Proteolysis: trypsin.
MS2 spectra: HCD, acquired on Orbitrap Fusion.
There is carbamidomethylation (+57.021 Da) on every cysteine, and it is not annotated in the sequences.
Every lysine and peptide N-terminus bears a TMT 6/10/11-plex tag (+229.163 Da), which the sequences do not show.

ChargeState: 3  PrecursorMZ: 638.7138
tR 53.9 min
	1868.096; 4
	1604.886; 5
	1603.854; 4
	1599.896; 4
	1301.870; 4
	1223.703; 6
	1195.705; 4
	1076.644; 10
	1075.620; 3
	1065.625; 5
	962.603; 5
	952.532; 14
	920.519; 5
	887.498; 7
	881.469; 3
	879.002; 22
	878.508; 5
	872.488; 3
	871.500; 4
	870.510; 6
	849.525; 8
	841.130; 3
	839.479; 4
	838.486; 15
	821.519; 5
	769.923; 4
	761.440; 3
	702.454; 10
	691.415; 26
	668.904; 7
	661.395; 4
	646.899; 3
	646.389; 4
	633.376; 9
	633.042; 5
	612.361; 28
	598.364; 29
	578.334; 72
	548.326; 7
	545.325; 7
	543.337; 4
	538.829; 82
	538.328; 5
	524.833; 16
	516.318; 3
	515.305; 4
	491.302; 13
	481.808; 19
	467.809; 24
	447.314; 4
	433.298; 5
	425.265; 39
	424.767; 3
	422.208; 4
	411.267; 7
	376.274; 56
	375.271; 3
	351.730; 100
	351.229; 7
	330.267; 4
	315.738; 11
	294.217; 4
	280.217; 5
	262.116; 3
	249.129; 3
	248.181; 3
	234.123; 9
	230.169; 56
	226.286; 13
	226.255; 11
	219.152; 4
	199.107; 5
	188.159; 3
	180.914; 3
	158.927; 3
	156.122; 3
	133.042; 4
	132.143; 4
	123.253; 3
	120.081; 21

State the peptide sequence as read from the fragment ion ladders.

Given a precursor m/z of 638.7138 and a charge of 3+, the neutral mass equals 1913.120 Da.

We read the y series from the C-terminus, starting from water plus a proton (19.018):
y1 376.274: +357.256 = K(+229.16)
y2 491.302: +115.028 = D
y3 578.334: +87.032 = S
y4 691.415: +113.081 = L/I
y5 838.486: +147.071 = F
y6 952.532: +114.046 = N
Delta mass, final y ion to intact peptide (MH+): 961.59 = unidentified residues

b series read N-terminus first; origin at a proton (1.007):
b2 702.454: +701.447 = maybe D + K(+229.16), after taking off the terminal +229.16; order not shown
b3 849.525: +147.071 = F
b4 962.603: +113.078 = L/I
b5 1076.644: +114.041 = N

Sequence with mass gaps: (701.447 Da)FLNFLSDK. Mass does not tell L from I, so L stands for either.

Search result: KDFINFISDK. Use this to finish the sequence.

[TMT6plex]-K[TMT6plex]D accounts for the 701.447 gap (calc. 701.448).
Its calculated mass is 1913.123 Da, and the precursor gives 1913.120.

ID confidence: 99%
Annotation: 376.274: y1 | 491.302: y2 | 578.334: y3 | 691.415: y4 | 838.486: y5 | 952.532: y6 | 294.217: b1++ | 702.454: b2 | 351.730: b2++ | 849.525: b3 | 425.265: b3++ | 962.603: b4 | 481.808: b4++ | 1076.644: b5 | 538.829: b5++ | 612.361: b6++ | 668.904: b7++ | 821.519: a3 | 633.042: p-NH3+++ | 234.123: NF-CO internal | 262.116: NF internal | 120.081: Imm-F | 230.169: cleaved tag | 633.376: p-NH3+++ 13C